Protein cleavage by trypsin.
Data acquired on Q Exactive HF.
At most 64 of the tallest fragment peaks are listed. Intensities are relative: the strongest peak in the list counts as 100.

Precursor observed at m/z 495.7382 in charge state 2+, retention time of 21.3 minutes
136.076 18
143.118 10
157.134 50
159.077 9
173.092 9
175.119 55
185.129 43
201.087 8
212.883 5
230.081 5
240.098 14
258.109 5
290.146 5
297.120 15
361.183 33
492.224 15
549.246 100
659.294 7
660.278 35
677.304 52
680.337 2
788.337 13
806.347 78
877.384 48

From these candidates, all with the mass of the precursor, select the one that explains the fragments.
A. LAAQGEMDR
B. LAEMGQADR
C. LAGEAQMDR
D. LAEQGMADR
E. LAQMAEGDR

D
A count of matched b and y ions gives 5 for A, 7 for B, 6 for C, 9 for D and 5 for E.

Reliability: 99%
Assigned peaks:
- a2, 157.134
- int(AE-CO), 173.092
- y1, 175.119
- b2, 185.129
- int(AE), 201.087
- int(EQ-H2O), 240.098
- int(EQ), 258.109
- y2, 290.146
- y3, 361.183
- y4, 492.224
- y5, 549.246
- y6-H2O, 659.294
- y6-NH3, 660.278
- y6, 677.304
- y7-H2O, 788.337
- y7, 806.347
- y8, 877.384